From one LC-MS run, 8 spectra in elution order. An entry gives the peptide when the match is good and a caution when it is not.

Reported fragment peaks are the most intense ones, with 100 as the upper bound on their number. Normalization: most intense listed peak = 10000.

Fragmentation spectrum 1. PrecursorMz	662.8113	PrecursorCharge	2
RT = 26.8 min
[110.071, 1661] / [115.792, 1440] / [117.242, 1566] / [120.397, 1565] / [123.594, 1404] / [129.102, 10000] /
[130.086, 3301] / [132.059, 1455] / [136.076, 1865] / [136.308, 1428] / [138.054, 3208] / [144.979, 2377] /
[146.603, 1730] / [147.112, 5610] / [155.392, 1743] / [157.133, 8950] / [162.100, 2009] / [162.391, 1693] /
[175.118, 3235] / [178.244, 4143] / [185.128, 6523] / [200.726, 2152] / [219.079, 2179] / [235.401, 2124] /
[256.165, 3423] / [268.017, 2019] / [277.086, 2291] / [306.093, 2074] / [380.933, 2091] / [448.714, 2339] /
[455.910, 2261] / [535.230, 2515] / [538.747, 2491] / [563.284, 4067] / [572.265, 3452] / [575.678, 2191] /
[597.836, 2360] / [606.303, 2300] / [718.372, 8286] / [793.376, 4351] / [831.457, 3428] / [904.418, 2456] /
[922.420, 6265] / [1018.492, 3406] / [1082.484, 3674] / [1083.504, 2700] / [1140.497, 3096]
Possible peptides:
1. ALAM[Oxidation]EETEGMVK | 99%
Modifications: oxidation on M4
Monoisotopic mass: 1323.6050 Da
Error: +2.3 ppm
Fragment ions:
mz,ion
129.102,y1-H2O
157.133,a2
185.128,b2
922.420,y8
147.112,y1
793.376,y7
563.284,y5
256.165,b3
130.086,y1-NH3
1140.497,y10
535.230,y9²⁺

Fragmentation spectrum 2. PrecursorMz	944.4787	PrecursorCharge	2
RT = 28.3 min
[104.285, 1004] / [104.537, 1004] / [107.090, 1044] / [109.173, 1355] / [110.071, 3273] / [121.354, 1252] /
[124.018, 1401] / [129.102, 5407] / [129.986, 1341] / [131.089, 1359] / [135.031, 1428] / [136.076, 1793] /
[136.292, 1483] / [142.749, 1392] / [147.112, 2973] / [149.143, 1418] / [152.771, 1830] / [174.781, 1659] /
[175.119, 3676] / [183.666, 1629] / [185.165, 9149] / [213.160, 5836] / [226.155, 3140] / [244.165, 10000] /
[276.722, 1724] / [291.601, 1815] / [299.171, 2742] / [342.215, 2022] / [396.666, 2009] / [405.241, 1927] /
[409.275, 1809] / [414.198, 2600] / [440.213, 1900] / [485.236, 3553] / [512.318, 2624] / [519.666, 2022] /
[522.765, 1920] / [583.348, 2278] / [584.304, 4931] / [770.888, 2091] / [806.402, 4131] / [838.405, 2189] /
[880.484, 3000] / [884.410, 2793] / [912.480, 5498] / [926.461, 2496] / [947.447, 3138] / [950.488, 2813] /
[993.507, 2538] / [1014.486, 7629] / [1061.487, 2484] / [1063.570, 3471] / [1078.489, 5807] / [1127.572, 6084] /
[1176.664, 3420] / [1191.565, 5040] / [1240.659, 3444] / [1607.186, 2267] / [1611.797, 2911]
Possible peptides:
1. VLADGGALIMM[Oxidation]SHM[Oxidation]GKPK | 85%
Modifications: oxidation on M11 and oxidation on M14
Monoisotopic mass: 1886.9416 Da
Error: +0.6 ppm
Fragment ions:
mz,ion
244.165,y2
185.165,a2
1014.486,y9-CH4SO
1127.572,y10-CH4SO
213.160,b2
1078.489,y9
912.480,precursor-CH4SO²⁺
129.102,y1-H2O
1191.565,y10
584.304,b7
806.402,y16-CH4SO²⁺
1240.659,y11-CH4SO
110.071,imm. H
226.155,y2-H2O
947.447,y8
147.112,y1
1611.797,y16-CH4SO
299.171,internal GGAL
512.318,y5-CH4SO
838.405,y16²⁺

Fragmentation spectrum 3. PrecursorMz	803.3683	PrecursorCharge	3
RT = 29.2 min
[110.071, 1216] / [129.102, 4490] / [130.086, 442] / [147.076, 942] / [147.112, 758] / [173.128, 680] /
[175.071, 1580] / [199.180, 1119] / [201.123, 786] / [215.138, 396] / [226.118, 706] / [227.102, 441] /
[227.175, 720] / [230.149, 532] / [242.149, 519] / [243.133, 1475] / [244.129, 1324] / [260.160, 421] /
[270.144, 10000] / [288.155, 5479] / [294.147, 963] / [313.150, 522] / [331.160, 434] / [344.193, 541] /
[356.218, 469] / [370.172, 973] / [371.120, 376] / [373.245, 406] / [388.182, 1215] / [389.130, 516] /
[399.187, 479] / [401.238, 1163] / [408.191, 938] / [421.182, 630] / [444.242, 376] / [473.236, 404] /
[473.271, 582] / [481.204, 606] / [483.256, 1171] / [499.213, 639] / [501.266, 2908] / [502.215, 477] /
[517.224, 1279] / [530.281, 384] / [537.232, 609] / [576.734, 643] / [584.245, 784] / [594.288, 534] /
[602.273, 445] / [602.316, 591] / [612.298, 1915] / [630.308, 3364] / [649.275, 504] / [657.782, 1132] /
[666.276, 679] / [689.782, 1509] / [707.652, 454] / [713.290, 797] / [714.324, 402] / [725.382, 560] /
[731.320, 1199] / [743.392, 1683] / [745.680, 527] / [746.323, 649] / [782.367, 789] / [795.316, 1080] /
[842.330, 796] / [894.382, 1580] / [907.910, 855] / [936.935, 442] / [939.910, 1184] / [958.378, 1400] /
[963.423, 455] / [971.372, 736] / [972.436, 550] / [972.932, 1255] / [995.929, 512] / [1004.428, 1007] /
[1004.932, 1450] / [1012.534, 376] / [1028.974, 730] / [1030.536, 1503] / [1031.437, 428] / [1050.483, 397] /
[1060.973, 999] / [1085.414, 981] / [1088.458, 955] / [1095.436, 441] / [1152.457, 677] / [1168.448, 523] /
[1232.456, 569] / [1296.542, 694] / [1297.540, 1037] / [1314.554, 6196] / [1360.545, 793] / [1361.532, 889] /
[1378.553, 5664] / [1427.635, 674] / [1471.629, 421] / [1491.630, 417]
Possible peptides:
1. SSLLEGSDKIPEGHYEEENM[Oxidation]K | 99%
Modifications: oxidation on M20
Monoisotopic mass: 2407.0849 Da
Error: -0.8 ppm
Fragment ions:
mz,ion
270.144,b3-H2O
1314.554,y11-CH4SO
1378.553,y11
288.155,b3
129.102,y1-H2O
175.071,b2
894.382,y7-CH4SO
689.782,y11²⁺
1030.536,b10
243.133,internal LE
1004.932,y17²⁺ iso1
958.378,y7
244.129,internal DK
972.932,y17-CH4SO²⁺ iso1
110.071,imm. H
388.182,internal GSDK
731.320,y6-CH4SO
939.910,y16²⁺
401.238,b4
657.782,y11-CH4SO²⁺
199.180,internal LL-CO
795.316,y6
1004.428,y17²⁺
1060.973,y18²⁺
294.147,y2
1088.458,y9-CH4SO
147.076,a2
408.191,y3
1361.532,y11-NH3
907.910,y16-CH4SO²⁺
713.290,internal PEGHYE
1360.545,y11-H2O
201.123,internal SL
584.245,internal PEGHY
147.112,y1
1028.974,y18-CH4SO²⁺
227.175,internal LL
173.128,internal SL-CO
666.276,y5
1152.457,y9
1427.635,y12-CH4SO
746.323,y12²⁺
576.734,y9²⁺
421.182,internal PEGH
537.232,y4
972.436,y17-CH4SO²⁺
344.193,y3-CH4SO
230.149,y2-CH4SO
313.150,internal SDK-H2O
389.130,internal EGSD
356.218,internal LLE
707.652,y18³⁺
602.273,y5-CH4SO
130.086,y1-NH3
227.102,internal PE
1095.436,y8
331.160,internal SDK
1031.437,y8-CH4SO
260.160,a3
1491.630,y12
373.245,a4
473.236,y4-CH4SO
714.324,y12-CH4SO²⁺
215.138,internal LE-CO
530.281,b5
1012.534,b10-H2O
444.242,internal SDKI

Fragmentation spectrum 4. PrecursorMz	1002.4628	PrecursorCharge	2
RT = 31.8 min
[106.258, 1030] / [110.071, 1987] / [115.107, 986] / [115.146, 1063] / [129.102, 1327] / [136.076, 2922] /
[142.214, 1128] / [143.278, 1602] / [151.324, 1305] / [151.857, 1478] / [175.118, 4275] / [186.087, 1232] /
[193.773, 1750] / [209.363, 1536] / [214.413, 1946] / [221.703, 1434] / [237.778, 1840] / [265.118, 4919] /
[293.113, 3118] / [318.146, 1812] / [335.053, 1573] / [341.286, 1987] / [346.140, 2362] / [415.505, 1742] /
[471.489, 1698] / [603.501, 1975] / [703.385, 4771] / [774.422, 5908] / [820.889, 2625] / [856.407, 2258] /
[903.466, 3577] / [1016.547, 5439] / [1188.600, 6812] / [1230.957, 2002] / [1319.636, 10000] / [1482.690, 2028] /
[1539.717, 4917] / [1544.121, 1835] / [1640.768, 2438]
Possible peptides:
1. EYATGYMGDLEAGGGTQKR | 99%
Modifications: none
Monoisotopic mass: 2002.9055 Da
Error: +2.8 ppm
Fragment ions:
mz,ion
1319.636,y13
1188.600,y12
774.422,y8
1016.547,y10
265.118,a2
1539.717,y15
703.385,y7
175.118,y1
903.466,y9
293.113,b2
136.076,imm. Y
820.889,y16²⁺
1640.768,y16
346.140,b3-H2O
856.407,y17²⁺
1482.690,y14
186.087,internal AGG

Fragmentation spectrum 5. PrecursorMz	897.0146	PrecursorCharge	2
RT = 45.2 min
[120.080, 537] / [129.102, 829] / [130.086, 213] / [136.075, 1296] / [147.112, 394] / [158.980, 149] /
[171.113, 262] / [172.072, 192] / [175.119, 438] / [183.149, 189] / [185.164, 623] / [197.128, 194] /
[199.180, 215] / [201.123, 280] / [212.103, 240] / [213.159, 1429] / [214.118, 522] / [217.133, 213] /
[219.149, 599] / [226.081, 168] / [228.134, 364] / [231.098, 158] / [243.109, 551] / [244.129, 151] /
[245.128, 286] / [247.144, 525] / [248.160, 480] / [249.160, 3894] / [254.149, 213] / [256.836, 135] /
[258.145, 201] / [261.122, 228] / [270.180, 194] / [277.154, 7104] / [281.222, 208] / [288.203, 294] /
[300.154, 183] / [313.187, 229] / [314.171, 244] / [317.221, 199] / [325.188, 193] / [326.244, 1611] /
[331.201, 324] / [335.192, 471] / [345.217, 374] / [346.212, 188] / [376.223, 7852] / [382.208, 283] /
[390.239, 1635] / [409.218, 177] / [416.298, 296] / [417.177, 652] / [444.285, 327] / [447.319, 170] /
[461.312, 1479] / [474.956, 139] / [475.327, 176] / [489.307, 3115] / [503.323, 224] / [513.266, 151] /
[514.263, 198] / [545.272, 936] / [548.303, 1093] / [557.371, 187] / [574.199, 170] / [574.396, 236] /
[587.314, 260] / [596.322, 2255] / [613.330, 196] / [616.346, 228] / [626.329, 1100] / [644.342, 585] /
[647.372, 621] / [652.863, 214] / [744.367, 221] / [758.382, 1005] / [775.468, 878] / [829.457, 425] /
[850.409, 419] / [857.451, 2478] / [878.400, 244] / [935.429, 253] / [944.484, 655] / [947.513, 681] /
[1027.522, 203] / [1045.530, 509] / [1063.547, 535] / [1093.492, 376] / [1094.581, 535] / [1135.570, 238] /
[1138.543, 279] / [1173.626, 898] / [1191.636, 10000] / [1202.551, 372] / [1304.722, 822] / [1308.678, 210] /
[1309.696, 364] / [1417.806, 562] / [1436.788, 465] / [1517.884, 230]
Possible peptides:
1. YIVLIPFGDKVNVSTK | 99%
Modifications: none
Monoisotopic mass: 1792.0135 Da
Error: +0.7 ppm
Fragment ions:
mz,ion
1191.636,y11
376.223,b3
277.154,b2
249.160,a2
489.307,b4
596.322,y11²⁺
326.244,internal IVL
461.312,a4
213.159,internal IV
136.075,imm. Y
548.303,y5
545.272,internal PFGDK
1173.626,y11-H2O
775.468,y7
129.102,y1-H2O
1304.722,y12
947.513,y9
417.177,internal PFGD
185.164,internal IV-CO
647.372,y6
644.342,internal PFGDKV
1417.806,y13
120.080,imm. F
1094.581,y10
214.118,internal VN
248.160,y2
335.192,y3
147.112,y1
245.128,internal PF
587.314,y11-H2O²⁺
313.187,internal VNV
652.863,y12²⁺
130.086,y1-NH3
217.133,internal PF-CO
244.129,internal DK

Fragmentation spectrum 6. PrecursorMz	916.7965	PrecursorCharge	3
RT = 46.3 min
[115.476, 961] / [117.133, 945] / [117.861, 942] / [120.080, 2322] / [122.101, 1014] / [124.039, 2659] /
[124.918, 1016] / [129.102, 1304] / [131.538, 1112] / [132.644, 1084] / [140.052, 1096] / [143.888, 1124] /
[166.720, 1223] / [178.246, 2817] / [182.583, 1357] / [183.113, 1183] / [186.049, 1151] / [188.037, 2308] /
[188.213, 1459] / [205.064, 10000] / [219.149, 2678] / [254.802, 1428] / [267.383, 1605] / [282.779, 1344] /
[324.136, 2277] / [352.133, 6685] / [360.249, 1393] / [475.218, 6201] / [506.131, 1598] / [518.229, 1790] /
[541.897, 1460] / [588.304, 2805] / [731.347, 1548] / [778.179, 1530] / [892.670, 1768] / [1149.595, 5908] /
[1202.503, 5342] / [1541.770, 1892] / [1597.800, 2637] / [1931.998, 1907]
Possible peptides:
1. GM[Oxidation]FVPTFEIIGPIKVDHAYSYYGK | 60%
Fragment ions:
mz,ion
205.064,b2
352.133,b3
475.218,internal PTFE
1149.595,y20²⁺
588.304,internal PTFEI
1597.800,y14
120.080,imm. F
324.136,a3
129.102,y1-H2O

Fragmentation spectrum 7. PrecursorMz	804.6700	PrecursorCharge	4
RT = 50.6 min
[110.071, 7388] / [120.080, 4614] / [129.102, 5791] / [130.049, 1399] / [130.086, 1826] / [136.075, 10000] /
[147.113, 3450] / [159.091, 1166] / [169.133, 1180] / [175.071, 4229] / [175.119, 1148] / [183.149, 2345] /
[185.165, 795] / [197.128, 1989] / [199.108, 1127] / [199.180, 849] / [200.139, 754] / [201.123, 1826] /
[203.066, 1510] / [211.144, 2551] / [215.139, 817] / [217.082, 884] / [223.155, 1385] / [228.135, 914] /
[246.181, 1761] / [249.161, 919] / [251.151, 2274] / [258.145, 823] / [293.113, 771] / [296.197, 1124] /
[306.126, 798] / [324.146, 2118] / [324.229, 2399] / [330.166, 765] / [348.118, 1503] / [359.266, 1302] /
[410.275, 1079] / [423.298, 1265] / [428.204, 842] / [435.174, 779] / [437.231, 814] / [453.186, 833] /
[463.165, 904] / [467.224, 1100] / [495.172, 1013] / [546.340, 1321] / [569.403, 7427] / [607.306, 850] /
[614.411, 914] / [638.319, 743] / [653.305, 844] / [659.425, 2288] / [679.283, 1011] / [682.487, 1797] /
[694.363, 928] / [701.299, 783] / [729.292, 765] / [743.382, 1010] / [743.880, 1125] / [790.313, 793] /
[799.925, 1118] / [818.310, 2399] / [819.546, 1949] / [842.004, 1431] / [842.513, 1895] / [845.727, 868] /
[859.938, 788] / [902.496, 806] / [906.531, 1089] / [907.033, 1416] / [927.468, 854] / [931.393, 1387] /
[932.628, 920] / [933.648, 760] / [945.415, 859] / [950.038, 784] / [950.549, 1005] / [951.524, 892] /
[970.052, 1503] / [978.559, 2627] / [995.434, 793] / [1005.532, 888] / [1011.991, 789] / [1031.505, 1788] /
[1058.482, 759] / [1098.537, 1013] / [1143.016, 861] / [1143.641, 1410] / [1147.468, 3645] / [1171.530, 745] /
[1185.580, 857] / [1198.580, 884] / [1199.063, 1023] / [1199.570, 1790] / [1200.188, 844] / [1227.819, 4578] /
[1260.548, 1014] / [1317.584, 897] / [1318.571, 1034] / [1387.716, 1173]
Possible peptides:
1. DSYEWHITDLGSEGNFHPVVIHLPIIVK | 99%
Modifications: none
Monoisotopic mass: 3214.6451 Da
Error: +1.8 ppm
Fragment ions:
mz,ion
136.075,imm. Y
569.403,y5
110.071,imm. H
129.102,y1-H2O
120.080,imm. F
1227.819,y11
175.071,a2
1147.468,b9
147.113,y1
978.559,y18²⁺
211.144,internal LP
324.229,internal LPI
818.310,b6
183.149,internal LP-CO
659.425,internal PVVIHL
251.151,internal HI
324.146,internal WH
197.128,internal PV
819.546,y7
842.513,y15²⁺ iso1
130.086,y1-NH3
682.487,y6
1199.570,b21²⁺ iso1
246.181,y2
203.066,b2
348.118,b3-H2O
970.052,y18-NH3²⁺
842.004,y15²⁺
907.033,y16²⁺ iso1
931.393,b7
223.155,internal HI-CO
546.340,internal PVVIH
359.266,y3
423.298,internal PIIV
169.133,internal PV-CO
159.091,imm. W
296.197,internal PVV
467.224,internal HITD
906.531,y16²⁺
410.275,y7²⁺
1199.063,b21²⁺
1260.548,b10
495.172,b4
950.549,y17²⁺ iso1
932.628,y8
614.411,y11²⁺
1317.584,b11
217.082,internal TD
453.186,internal EWH
258.145,internal LGS
215.139,internal IT
437.231,internal WHI
790.313,a6
950.038,y17²⁺
293.113,internal YE
330.166,internal ITD

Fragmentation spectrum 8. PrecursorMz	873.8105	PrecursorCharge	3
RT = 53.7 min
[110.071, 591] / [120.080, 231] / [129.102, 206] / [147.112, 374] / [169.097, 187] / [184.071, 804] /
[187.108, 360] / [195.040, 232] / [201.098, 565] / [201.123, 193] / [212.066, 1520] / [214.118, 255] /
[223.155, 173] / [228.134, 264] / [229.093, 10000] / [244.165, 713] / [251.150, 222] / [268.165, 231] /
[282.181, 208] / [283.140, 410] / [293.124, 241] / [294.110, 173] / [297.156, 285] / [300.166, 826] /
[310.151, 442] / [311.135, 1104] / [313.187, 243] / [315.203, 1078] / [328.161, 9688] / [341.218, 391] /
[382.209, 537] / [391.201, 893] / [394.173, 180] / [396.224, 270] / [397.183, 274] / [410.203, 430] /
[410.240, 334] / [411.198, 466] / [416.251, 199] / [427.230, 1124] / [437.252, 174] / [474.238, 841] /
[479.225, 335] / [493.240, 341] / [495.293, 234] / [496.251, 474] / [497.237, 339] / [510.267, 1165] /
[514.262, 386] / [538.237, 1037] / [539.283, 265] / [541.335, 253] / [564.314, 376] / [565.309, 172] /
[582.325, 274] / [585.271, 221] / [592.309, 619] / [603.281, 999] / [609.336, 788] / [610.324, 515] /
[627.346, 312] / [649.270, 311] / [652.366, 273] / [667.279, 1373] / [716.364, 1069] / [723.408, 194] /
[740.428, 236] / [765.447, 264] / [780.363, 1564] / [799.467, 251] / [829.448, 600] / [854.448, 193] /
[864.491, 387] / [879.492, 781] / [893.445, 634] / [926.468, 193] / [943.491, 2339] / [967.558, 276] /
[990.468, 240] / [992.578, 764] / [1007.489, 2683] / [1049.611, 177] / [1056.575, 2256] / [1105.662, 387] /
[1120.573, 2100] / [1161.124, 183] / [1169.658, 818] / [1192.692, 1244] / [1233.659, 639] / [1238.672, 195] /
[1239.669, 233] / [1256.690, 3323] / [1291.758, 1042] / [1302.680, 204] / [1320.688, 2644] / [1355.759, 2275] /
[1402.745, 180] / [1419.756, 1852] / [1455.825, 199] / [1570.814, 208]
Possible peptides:
1. SVLHNSLLFSTELEHLAQALTPAK | 90%
Modifications: none
Monoisotopic mass: 2618.4068 Da
Error: +1.1 ppm
Fragment ions:
mz,ion
315.203,y3
110.071,imm. H
864.491,b8
147.112,y1
187.108,b2
799.467,y8
120.080,imm. F
1570.814,b14
282.181,b3-H2O
129.102,y1-H2O
416.251,y4
854.448,b15²⁺
201.123,y2-NH3
169.097,b2-H2O
1049.611,y10
437.252,b4
Probably co-isolated: NNVVSLINLLEM[Oxidation]M[Oxidation]PK, 2+, precursor 873.96. Ions: b2 229.093, y2 244.165, b3 328.161, y3 391.201, b4 427.230, b5 514.262, y4 538.237, b6 627.346, y5 667.279, b7 740.428, y6 780.363, y7 893.445, b9 967.558, y8 1007.489, y9 1120.573, y10 1233.659, y11 1320.688, y12 1419.756

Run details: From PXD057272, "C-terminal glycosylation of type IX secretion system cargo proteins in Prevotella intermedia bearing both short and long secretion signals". The specimen is from Prevotella intermedia ATCC 25611 = DSM 20706. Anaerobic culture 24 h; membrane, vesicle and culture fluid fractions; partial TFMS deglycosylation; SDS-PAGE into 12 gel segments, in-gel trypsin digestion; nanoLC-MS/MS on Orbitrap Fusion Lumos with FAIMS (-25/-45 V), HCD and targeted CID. Experimental condition: strain: ATCC 25611; medium: brain-heart infusion and tryptic soy broth with hemin, vitamin K and cysteine; time: 24 h growth. Enzyme: trypsin. Instrument: Orbitrap Fusion Lumos.